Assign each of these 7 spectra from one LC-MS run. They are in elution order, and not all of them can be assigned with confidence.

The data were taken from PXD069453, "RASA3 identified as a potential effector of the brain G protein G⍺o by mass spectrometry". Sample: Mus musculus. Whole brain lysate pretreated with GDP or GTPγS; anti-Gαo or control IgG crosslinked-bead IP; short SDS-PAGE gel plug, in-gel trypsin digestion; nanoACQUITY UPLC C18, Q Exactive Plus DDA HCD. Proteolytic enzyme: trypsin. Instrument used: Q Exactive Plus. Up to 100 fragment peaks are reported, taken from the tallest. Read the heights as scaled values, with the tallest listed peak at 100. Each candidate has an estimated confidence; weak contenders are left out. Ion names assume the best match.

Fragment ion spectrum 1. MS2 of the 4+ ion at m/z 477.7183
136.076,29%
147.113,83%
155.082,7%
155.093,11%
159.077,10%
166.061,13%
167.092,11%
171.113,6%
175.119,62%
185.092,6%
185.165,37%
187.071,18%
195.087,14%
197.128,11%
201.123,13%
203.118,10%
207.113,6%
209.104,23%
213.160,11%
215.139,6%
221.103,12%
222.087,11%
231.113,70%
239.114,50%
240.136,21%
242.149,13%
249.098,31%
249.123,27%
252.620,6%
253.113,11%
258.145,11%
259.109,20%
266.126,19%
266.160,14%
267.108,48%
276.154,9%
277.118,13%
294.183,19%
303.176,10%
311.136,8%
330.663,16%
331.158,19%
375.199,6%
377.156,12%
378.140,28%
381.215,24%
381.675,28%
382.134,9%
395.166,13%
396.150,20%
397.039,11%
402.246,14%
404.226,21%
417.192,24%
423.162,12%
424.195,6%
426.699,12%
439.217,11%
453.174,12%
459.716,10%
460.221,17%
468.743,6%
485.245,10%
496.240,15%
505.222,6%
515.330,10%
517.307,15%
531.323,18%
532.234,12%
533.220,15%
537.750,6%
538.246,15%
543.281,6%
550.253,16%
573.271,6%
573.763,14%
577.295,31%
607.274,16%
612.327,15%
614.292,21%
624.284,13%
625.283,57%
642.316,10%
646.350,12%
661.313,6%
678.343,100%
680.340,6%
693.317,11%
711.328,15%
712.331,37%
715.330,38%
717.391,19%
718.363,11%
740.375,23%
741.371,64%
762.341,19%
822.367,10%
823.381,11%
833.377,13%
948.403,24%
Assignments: 147.11 is y1+, 294.18 is y2+, 381.22 is y3+, 496.24 is y4+, 625.28 is y5+, 762.34 is y6+, 381.68 is y6++, 833.38 is y7+, 417.19 is y7++, 948.40 is y8+, 624.28 is y11++, 267.11 is b2+, 396.15 is b3+, 533.22 is b4+, 661.31 is b5+, 331.16 is b5++, 221.10 is b5+++, 424.20 is b7++, 538.25 is b9++, 573.76 is b10++, 607.27 is y5-H2O+, 249.10 is b2-H2O+, 378.14 is b3-H2O+, 239.11 is a2+, 382.13 is internal HED, 453.17 is internal DAHE
Sequences that fit:
  HQ[Deamidated]EHKGEIDAHEDSFK - moderate, 75%

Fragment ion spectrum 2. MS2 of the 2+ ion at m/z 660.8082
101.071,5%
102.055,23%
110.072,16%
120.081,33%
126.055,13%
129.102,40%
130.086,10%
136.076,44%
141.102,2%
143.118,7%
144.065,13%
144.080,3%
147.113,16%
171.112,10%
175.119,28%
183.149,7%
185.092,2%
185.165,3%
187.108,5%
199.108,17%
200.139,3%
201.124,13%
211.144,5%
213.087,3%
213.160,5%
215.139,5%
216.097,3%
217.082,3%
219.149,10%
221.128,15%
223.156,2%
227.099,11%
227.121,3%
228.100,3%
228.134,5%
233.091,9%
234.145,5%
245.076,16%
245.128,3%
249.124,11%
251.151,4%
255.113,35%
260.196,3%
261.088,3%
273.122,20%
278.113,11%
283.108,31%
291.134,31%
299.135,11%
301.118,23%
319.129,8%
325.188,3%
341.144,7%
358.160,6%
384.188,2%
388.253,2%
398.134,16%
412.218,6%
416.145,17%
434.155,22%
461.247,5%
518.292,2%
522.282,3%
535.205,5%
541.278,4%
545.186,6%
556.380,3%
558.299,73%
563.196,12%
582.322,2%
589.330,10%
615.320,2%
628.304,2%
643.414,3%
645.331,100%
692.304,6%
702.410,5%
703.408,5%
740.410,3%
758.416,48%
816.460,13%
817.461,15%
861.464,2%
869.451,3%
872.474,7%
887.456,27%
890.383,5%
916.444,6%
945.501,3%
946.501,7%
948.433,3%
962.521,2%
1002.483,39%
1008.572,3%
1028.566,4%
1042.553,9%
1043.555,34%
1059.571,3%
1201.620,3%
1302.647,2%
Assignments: 175.12 is y1+, 461.25 is y4+, 558.30 is y5+, 645.33 is y6+, 758.42 is y7+, 887.46 is y8+, 1002.48 is y9+, 319.13 is b2+, 434.16 is b3+, 563.20 is b4+, 541.28 is y5-NH3+, 628.30 is y6-NH3+, 740.41 is y7-H2O+, 869.45 is y8-H2O+, 301.12 is b2-H2O+, 416.15 is b3-H2O+, 545.19 is b4-H2O+, 144.07 is a1+, 291.13 is a2+, 535.21 is a4+, 185.09 is internal SP, 201.12 is internal LS, 217.08 is internal DE-CO, 245.08 is internal DE, 358.16 is internal DEL, 384.19 is internal PSAQ, 101.07 is imm Q, 102.06 is imm E, 120.08 is imm F
Sequences that fit:
  [Acetyl]-EFDELSPSAQR - weak, 60%

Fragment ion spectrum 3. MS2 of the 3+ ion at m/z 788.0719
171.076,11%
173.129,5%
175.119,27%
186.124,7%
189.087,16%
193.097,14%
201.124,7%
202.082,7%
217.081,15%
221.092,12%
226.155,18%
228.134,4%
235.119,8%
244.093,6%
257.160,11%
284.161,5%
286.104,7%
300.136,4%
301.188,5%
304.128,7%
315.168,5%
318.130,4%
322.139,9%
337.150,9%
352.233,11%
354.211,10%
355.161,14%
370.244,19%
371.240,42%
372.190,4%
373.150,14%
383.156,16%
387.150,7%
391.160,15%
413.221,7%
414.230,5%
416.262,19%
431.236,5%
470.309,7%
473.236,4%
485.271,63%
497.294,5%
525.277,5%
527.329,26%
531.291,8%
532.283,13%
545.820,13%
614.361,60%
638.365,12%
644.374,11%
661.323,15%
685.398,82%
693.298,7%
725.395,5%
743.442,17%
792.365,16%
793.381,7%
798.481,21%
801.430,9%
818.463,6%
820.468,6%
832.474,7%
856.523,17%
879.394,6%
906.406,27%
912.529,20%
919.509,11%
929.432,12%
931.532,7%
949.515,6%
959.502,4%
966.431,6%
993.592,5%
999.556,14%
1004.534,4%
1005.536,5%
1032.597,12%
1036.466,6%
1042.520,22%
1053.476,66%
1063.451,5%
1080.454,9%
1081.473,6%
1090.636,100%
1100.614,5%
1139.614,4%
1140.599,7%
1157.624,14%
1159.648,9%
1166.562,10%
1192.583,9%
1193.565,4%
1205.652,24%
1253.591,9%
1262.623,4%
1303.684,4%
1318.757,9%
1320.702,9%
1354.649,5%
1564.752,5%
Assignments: 175.12 is y1+, 371.24 is y3+, 186.12 is y3++, 470.31 is y4+, 527.33 is y5+, 614.36 is y6+, 685.40 is y7+, 798.48 is y8+, 912.53 is y9+, 999.56 is y10+, 1100.61 is y11+, 1157.62 is y12+, 1320.70 is y13+, 217.08 is b2+, 318.13 is b3+, 929.43 is b8+, 1042.52 is b9+, 257.16 is y2-NH3+, 354.21 is y3-NH3+, 1139.61 is y12-H2O+, 1140.60 is y12-NH3+, 387.15 is b4-H2O+, 189.09 is a2+, 304.13 is internal YGT-H2O, 315.17 is internal SNL, 322.14 is internal YGT, 638.37 is internal PKPW[Oxidation]I, 801.43 is internal PKPW[Oxidation]IY
Sequences that fit:
  SETSPKPW[Oxidation]IYGTSNLASGVPVR - weak, 50%
  SETSP[Oxidation]KPWIYGTSNLASGVPVR - very weak, 10%
  SETSPKP[Oxidation]WIYGTSNLASGVPVR - very weak, 10%
Same sequence; the site is what is uncertain.

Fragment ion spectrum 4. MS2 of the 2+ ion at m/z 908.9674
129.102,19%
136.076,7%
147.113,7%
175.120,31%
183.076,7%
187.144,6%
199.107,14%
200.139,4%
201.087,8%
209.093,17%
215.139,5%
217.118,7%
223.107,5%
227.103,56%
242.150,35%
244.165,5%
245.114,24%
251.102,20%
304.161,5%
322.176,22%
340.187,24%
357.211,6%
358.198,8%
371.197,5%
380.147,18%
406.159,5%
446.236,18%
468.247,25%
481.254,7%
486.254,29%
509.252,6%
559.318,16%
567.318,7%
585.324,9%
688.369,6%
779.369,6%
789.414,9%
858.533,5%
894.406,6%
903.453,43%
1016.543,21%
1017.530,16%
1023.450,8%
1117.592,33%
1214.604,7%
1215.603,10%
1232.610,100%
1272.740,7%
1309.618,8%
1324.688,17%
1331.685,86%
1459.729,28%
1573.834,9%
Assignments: 175.12 is y1+, 304.16 is y2+, 446.24 is y4+, 559.32 is y5+, 688.37 is y6+, 789.41 is y7+, 903.45 is y8+, 1016.54 is y9+, 1117.59 is y10+, 1232.61 is y11+, 1331.69 is y12+, 1459.73 is y13+, 245.11 is b2+, 358.20 is b3+, 486.25 is b4+, 585.32 is b5+, 1214.60 is y11-H2O+, 1215.60 is y11-NH3+, 227.10 is b2-H2O+, 340.19 is b3-H2O+, 468.25 is b4-H2O+, 567.32 is b5-H2O+, 217.12 is a2+, 183.08 is internal AE-H2O, 187.14 is internal TL-CO, 201.09 is internal AE, 215.14 is internal TL, 242.15 is internal LQ
Sequences that fit:
  [Acetyl]-TTLQVDTLNTELAAER - moderate, 80%

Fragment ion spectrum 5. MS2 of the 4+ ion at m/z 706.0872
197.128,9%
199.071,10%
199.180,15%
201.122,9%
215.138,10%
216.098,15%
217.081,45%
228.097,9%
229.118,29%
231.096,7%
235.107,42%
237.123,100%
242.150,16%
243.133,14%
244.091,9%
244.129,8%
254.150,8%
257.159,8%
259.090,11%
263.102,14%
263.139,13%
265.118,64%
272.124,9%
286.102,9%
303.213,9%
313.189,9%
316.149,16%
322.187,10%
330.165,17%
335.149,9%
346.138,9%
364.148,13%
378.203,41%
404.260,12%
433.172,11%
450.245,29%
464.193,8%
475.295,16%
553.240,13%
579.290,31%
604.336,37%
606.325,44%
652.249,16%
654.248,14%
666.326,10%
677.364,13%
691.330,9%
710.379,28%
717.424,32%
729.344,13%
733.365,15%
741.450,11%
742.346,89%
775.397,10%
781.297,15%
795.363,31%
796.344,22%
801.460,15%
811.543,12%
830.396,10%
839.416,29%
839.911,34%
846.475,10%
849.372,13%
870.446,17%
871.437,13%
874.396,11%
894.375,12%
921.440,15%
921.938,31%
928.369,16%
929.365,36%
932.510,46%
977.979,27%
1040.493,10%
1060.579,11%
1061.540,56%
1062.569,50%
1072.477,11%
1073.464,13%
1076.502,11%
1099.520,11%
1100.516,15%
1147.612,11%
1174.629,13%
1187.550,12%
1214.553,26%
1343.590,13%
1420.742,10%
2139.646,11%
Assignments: 322.19 is y2+, 450.25 is y3+, 579.29 is y4+, 742.35 is y5+, 870.45 is y6+, 1099.52 is y8+, 1214.55 is y9+, 1343.59 is y10+, 921.44 is y14++, 977.98 is y15++, 1040.49 is b18++, 272.12 is b3-H2O+, 849.37 is b8-H2O+, 921.94 is y14++ iso1
Sequences that fit:
  TSTDFSEVIKQELEDNDKYQ[Deamidated]QFR - strong, 85%
Precursor mass error: +3.8 ppm; Taxon: Mus musculus

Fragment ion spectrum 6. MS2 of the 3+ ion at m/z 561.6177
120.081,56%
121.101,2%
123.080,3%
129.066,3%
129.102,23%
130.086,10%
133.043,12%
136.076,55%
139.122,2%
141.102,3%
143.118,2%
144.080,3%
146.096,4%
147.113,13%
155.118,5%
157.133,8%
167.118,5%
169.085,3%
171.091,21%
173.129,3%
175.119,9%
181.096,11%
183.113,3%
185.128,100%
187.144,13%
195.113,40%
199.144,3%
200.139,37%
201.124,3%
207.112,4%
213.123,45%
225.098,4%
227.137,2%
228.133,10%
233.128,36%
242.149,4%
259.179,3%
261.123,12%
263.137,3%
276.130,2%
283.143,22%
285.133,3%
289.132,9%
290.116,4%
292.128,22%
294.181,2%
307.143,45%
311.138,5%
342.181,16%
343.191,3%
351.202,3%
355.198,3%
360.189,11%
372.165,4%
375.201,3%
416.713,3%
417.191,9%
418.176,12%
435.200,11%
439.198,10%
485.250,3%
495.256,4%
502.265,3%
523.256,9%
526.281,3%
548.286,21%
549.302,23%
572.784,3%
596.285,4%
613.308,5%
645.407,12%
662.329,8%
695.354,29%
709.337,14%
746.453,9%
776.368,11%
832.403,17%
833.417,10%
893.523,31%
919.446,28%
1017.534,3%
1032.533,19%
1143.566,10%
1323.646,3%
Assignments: 147.11 is y1+, 307.14 is y2+, 435.20 is y3+, 548.29 is y4+, 695.35 is y5+, 832.40 is y6+, 416.71 is y6++, 919.45 is y7+, 1032.53 is y8+, 1323.65 is y10+, 662.33 is y10++, 213.12 is b2+, 360.19 is b3+, 523.26 is b4+, 129.10 is y1-H2O+, 130.09 is y1-NH3+, 289.13 is y2-H2O+, 290.12 is y2-NH3+, 417.19 is y3-H2O+, 418.18 is y3-NH3+, 1143.57 is y9-NH3+, 195.11 is b2-H2O+, 342.18 is b3-H2O+, 833.42 is b7-H2O+, 185.13 is a2+, 495.26 is a4+, 173.13 is internal LS-CO, 183.11 is internal LS-H2O, 201.12 is internal LS, 225.10 is internal SH, 242.15 is internal QL, 283.14 is internal FY-CO, 285.13 is internal HF, 292.13 is internal YQ, 311.14 is internal FY, 372.17 is internal SHF, 439.20 is internal FYQ, 485.25 is internal LSHF, 526.28 is internal HFLQ, 120.08 is imm F, 133.04 is imm C(cam), 136.08 is imm Y
Sequences that fit:
  [Delta:H(2)C(2)]-VSFYQLSHFLQC[Carbamidomethyl]K - strong, 90%
Precursor mass error: +1.6 ppm; Taxon: Mus musculus

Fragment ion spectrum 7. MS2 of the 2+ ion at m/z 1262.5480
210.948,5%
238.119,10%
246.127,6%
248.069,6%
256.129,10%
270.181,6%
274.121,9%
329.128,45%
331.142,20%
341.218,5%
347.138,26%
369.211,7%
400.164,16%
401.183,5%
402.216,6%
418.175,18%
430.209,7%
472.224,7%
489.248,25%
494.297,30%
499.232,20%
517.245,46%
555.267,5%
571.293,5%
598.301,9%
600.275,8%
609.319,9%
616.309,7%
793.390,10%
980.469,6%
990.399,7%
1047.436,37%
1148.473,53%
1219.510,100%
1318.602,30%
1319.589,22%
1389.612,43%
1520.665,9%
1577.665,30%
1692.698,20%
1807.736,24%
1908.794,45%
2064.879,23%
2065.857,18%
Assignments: 990.40 is y7+, 1047.44 is y8+, 1148.47 is y9+, 1219.51 is y10+, 1318.60 is y11+, 1389.61 is y12+, 1520.67 is y13+, 1577.67 is y14+, 1692.70 is y15+, 1807.74 is y16+, 1908.79 is y17+, 2064.88 is y19+, 347.14 is b3+, 517.25 is b5+, 616.31 is b6+, 329.13 is b3-H2O+, 499.23 is b5-H2O+, 598.30 is b6-H2O+, 489.25 is a5+, 246.13 is internal C[Carbamidomethyl]L-CO, 248.07 is internal SC[Carbamidomethyl], 270.18 is internal LGV, 274.12 is internal C[Carbamidomethyl]L, 331.14 is internal C[Carbamidomethyl]LG, 418.18 is internal SC[Carbamidomethyl]LG, 430.21 is internal C[Carbamidomethyl]LGV
Sequences that fit:
  VSC[Carbamidomethyl]LGVTDDGMAVATGSWDS[Phospho]FLR - moderate, 80%
  VSC[Carbamidomethyl]LGVTDDGMAVATGS[Phospho]WDSFLR - very weak, 10%
Same sequence; the site is what is uncertain.
Taxon: Mus musculus